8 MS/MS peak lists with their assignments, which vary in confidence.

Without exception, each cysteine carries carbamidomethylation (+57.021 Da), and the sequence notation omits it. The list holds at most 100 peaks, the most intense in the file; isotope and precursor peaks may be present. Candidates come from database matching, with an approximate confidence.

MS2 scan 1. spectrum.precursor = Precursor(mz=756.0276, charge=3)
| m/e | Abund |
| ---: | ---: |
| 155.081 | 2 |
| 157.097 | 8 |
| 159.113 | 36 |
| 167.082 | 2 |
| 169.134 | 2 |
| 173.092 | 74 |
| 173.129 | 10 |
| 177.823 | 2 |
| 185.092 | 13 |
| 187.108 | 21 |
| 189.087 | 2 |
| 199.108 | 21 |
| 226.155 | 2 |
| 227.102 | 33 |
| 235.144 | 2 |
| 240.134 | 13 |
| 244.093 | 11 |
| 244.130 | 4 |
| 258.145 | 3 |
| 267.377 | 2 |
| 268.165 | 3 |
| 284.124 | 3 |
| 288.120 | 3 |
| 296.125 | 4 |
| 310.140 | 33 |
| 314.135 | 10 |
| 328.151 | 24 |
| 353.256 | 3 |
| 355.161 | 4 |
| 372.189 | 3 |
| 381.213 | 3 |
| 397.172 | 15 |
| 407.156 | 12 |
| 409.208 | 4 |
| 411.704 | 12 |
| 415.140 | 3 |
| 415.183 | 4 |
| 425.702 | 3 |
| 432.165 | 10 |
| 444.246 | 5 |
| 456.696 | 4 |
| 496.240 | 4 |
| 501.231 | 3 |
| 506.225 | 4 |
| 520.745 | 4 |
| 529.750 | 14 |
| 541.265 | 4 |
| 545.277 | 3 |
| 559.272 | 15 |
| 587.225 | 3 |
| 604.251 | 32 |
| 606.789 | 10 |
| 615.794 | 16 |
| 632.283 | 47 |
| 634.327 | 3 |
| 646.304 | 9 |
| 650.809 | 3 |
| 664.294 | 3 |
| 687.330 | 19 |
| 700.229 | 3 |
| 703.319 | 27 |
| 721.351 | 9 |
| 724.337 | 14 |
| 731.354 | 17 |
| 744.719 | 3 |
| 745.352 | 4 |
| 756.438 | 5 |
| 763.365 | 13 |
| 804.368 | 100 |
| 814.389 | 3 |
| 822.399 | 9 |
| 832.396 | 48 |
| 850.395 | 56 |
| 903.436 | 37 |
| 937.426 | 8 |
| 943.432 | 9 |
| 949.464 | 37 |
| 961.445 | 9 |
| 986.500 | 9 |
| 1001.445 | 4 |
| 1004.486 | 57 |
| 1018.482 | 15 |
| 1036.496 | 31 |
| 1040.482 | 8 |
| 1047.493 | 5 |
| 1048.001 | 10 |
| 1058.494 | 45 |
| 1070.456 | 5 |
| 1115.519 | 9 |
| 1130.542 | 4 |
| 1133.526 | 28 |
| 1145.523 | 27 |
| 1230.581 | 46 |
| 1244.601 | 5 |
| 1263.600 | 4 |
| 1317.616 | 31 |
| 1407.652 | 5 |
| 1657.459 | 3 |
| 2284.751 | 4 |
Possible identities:
  GVTSSVGTMQGAGPSTGAEEPFAK (prob. 0.25)
Assignments:
b_14: 1230.58
b_12-H2O: 1058.49
y_9: 949.46
b_15: 1317.62
y_10: 1036.50
b_13: 1133.53
y_10-H2O: 1018.48
b_3-H2O: 240.13
b_13-H2O: 1115.52
y_20 2+: 961.45
b_2: 157.10
SVG internal: 244.13
y_14-H2O 2+: 650.81
b_3: 258.15

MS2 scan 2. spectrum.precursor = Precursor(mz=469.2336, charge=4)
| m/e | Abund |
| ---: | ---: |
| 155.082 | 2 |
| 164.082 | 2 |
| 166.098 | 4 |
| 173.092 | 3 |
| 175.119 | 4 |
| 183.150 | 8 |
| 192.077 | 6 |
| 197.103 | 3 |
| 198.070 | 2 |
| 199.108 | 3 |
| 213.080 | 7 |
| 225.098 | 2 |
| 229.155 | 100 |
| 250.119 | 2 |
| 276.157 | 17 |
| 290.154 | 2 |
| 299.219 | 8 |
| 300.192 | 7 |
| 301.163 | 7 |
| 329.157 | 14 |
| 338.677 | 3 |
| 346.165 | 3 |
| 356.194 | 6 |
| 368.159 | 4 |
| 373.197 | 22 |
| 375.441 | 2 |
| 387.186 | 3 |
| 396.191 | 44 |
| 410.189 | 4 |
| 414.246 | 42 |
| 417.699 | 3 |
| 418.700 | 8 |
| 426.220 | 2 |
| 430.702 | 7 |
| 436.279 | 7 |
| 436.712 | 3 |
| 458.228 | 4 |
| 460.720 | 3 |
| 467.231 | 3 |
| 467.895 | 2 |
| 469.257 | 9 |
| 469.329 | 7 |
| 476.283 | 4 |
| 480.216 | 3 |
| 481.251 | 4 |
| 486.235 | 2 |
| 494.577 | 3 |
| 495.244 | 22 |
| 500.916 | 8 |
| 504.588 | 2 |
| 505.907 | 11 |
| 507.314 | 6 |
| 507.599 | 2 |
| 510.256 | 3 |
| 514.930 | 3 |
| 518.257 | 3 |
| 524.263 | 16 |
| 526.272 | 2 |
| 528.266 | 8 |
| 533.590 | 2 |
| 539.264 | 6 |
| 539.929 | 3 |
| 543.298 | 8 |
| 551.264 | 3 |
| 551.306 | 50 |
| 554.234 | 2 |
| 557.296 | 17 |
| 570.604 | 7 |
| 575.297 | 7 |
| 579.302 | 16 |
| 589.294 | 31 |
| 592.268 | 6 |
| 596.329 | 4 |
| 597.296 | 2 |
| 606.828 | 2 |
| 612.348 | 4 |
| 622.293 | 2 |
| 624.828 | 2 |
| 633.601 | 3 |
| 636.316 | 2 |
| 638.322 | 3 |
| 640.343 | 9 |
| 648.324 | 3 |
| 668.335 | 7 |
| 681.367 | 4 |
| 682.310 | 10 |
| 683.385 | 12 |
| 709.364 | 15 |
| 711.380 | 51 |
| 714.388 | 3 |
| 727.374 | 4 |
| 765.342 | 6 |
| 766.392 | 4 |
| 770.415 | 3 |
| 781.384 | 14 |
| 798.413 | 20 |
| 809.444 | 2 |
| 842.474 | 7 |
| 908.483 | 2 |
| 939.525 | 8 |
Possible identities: unassigned

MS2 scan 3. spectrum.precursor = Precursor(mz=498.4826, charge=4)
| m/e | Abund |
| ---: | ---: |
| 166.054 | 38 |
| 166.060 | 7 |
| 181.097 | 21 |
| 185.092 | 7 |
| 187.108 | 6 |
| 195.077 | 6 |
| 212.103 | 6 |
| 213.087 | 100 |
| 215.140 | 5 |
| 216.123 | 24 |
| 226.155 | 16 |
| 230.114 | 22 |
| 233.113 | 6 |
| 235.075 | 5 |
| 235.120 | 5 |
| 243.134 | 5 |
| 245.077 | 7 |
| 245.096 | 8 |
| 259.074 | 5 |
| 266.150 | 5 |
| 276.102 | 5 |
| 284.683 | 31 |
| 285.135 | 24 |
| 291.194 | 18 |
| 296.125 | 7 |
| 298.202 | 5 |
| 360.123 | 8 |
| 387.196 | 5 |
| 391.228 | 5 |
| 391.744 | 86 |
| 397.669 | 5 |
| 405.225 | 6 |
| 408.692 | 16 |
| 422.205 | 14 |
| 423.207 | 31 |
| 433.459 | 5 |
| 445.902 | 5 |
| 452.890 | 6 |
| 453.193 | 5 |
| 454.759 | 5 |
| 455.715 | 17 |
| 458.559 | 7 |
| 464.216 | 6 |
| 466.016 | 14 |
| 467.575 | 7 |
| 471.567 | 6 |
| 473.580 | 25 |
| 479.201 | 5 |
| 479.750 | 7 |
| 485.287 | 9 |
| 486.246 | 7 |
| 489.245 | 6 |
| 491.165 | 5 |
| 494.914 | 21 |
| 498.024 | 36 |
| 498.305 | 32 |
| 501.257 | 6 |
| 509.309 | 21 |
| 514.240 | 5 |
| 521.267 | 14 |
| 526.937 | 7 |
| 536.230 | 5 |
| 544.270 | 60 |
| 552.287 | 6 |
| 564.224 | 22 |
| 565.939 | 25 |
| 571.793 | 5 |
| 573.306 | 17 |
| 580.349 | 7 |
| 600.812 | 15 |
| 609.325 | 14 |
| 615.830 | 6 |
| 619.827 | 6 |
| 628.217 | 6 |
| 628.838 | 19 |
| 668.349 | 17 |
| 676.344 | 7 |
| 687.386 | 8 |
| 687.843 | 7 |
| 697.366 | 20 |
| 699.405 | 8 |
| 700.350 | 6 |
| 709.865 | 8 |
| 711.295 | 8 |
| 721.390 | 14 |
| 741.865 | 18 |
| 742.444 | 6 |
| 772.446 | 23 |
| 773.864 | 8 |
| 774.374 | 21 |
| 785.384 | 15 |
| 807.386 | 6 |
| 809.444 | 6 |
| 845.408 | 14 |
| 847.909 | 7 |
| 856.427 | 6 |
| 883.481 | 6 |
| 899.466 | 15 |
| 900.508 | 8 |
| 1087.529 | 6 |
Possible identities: not identified

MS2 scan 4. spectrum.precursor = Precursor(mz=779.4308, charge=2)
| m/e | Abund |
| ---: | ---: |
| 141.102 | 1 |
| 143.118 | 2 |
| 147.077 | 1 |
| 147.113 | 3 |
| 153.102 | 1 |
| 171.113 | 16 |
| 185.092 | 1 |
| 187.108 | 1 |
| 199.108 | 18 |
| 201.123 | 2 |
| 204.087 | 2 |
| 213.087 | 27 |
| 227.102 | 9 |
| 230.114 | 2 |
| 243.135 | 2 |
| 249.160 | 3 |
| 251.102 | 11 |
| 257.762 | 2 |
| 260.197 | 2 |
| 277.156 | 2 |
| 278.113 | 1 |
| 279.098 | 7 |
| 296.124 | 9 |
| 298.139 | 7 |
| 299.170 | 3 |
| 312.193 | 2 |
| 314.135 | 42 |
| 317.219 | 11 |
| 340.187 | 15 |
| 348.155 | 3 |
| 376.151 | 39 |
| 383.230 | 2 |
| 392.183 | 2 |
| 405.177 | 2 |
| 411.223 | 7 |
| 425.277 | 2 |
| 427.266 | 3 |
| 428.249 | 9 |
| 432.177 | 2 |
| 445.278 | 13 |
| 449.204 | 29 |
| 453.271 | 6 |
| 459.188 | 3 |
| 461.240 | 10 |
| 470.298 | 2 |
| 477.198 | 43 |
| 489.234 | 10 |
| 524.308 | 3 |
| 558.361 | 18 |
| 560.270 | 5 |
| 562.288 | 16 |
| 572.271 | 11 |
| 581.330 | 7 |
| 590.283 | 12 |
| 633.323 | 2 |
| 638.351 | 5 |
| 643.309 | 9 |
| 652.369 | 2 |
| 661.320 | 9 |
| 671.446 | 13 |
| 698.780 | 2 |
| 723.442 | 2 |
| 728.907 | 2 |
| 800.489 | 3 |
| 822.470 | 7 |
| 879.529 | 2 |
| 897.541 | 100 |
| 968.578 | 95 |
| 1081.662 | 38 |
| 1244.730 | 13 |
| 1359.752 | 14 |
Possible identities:
  TPDYIAPEILQGLK (prob. 0.99)
Mass error: +1.3 ppm | Organism: Mus musculus | Residues whose order the peaks leave open: none
Assignments:
y_8: 897.54
y_9: 968.58
b_4: 477.20
b_3: 314.14
PDY internal: 376.15
y_10: 1081.66
a_4: 449.20
PD internal: 213.09
b_2: 199.11
y_5: 558.36
a_5: 562.29
a_2: 171.11
PEI internal: 340.19
y_12: 1359.75
y_11: 1244.73
y_4: 445.28
y_6: 671.45
b_5: 590.28
DY-CO internal: 251.10
b_5-H2O: 572.27
y_3: 317.22
PDYI internal: 489.23
b_3-H2O: 296.12
b_6-H2O: 643.31
PE internal: 227.10
y_4-NH3: 428.25
b_6: 661.32
IAPE internal: 411.22
PEILQ internal: 581.33
DY internal: 279.10
APE internal: 298.14
PEIL internal: 453.27
PEILQG internal: 638.35
PDYIA internal: 560.27
YI-CO internal: 249.16
y_7: 800.49
LQG internal: 299.17
b_4-H2O: 459.19
y_4-H2O: 427.27
y_1: 147.11
DYI internal: 392.18
a_6: 633.32
y_13 2+: 728.91
y_8-H2O: 879.53
YI internal: 277.16
EI internal: 243.14
y_2: 260.20
PD-CO internal: 185.09

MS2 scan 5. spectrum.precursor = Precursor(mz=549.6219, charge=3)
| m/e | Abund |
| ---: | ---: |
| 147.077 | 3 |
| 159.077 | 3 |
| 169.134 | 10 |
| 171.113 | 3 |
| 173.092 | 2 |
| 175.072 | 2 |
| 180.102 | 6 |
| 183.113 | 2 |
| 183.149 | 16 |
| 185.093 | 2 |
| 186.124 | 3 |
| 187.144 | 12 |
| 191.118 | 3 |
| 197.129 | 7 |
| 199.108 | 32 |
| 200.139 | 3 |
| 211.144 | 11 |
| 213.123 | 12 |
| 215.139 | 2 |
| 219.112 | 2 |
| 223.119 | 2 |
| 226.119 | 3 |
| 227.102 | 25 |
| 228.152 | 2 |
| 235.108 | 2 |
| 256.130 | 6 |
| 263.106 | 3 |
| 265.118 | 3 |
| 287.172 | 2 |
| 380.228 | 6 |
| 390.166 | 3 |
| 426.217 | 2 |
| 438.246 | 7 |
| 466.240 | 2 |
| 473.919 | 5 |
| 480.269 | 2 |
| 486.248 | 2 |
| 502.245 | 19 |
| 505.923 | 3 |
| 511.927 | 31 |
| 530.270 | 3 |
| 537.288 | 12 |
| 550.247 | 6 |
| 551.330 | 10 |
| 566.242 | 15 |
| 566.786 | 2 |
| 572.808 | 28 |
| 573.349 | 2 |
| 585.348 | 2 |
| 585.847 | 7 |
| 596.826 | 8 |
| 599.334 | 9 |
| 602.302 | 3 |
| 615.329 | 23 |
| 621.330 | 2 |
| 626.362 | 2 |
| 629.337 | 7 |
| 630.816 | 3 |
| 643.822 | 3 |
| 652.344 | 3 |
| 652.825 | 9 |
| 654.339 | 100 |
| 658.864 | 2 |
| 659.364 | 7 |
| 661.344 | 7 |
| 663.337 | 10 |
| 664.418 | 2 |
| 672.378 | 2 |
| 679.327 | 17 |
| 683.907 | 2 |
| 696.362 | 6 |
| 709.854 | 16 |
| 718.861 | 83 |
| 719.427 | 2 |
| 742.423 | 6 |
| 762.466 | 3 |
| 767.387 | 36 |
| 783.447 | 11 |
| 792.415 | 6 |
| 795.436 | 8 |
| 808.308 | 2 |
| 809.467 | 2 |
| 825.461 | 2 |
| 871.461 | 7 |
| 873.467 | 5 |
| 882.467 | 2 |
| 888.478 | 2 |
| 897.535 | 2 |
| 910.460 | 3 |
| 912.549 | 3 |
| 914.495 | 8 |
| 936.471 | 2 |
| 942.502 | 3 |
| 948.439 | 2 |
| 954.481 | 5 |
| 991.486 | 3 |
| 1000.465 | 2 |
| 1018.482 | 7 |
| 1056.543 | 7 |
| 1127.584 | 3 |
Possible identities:
  LPEYANAEIVRTRD (prob. 0.99)
Mass error: +0.9 ppm | Organism: Mus musculus | Residues whose order the peaks leave open: A7-E8, I9-D14
Assignments:
y_11 2+: 654.34
y_12 2+: 718.86
y_13 2+: 767.39
PE-CO internal: 199.11
y_13 3+: 511.93
y_10 2+: 572.81
PE internal: 227.10
y_12-H2O 2+: 709.85
a_2: 183.15
y_9 2+: 537.29
b_2: 211.14
y_7-NH3: 871.46
y_9-NH3: 1056.54
y_5-NH3: 629.34
y_6 2+: 380.23
y_6-NH3: 742.42
PEY internal: 390.17
y_10-NH3: 1127.58
y_4-NH3: 530.27
y_8-NH3: 942.50
YA internal: 235.11
y_8 2+: 480.27

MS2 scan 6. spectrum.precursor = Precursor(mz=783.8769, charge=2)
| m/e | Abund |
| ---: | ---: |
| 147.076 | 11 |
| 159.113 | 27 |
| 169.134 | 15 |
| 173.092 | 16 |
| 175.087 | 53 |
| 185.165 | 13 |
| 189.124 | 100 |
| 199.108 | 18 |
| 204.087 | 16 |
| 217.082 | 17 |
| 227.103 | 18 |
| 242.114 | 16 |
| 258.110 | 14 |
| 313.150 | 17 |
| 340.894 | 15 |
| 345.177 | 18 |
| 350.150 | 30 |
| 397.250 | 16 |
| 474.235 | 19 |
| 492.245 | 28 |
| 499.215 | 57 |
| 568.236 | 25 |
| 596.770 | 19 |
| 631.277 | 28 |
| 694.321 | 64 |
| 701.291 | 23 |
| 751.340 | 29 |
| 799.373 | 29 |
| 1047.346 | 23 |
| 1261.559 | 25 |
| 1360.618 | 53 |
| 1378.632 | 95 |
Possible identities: unassigned

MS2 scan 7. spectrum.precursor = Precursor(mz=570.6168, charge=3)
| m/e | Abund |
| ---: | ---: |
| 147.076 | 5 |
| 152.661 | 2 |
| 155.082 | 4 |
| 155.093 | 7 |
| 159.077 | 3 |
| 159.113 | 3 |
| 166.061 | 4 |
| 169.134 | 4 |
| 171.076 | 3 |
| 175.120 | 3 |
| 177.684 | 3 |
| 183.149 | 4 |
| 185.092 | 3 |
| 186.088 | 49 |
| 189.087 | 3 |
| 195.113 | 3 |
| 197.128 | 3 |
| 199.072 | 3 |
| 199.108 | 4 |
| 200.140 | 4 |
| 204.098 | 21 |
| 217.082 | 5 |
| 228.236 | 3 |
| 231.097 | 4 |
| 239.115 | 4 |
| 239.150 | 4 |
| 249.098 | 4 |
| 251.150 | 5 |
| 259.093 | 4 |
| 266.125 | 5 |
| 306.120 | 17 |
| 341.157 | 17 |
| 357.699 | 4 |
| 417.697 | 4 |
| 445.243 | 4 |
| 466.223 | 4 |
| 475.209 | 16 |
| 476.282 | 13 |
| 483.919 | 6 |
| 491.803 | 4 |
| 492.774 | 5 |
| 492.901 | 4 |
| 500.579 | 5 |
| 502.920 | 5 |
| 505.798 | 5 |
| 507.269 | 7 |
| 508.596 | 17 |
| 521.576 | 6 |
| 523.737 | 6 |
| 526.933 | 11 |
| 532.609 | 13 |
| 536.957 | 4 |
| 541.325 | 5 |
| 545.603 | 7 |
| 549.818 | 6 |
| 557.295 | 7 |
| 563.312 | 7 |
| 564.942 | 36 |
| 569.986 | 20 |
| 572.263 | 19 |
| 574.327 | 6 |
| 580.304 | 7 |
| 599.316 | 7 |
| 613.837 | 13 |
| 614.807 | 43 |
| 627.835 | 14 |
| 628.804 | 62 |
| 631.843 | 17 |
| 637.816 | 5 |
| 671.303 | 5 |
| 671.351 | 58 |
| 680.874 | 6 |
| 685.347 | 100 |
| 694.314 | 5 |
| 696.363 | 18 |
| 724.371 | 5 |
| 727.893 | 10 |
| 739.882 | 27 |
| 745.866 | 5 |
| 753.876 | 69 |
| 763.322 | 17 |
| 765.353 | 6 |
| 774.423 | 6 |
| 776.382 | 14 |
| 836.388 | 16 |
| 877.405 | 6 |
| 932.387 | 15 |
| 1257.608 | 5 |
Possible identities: unassigned

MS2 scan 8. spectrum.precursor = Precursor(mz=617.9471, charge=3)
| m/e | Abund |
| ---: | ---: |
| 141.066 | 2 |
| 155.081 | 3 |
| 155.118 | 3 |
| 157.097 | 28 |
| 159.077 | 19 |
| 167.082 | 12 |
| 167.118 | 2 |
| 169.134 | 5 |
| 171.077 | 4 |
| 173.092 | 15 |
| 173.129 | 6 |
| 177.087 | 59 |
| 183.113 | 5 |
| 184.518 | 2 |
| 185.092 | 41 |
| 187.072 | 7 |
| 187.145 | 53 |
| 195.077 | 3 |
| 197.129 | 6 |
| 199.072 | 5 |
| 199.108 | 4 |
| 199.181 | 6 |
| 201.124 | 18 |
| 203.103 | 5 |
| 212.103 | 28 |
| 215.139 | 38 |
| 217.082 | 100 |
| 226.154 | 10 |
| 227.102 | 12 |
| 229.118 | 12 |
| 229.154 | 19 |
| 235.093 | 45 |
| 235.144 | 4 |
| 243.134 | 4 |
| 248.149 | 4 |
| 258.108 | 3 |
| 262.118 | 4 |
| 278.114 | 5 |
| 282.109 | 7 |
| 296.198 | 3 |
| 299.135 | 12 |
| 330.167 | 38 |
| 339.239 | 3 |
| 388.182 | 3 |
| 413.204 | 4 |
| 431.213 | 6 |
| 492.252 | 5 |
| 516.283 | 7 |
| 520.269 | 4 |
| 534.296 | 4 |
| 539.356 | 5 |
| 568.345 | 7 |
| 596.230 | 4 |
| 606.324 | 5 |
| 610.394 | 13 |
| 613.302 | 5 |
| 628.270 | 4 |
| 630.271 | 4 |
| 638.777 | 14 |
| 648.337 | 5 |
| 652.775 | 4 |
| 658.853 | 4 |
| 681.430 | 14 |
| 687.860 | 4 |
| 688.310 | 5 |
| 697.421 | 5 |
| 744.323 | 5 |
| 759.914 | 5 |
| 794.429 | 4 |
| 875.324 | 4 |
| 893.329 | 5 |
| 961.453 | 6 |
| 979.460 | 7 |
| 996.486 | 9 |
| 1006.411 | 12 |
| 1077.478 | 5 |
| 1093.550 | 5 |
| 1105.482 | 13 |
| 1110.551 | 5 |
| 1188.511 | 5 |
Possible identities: not identified

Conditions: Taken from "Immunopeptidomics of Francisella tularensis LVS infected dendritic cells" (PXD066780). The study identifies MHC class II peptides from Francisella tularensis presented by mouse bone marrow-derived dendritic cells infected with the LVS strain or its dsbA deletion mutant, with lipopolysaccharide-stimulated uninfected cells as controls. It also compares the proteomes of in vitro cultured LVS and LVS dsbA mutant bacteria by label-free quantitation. Was there a digestion step? No, the peptides were measured without protease treatment. Instrument = Q Exactive.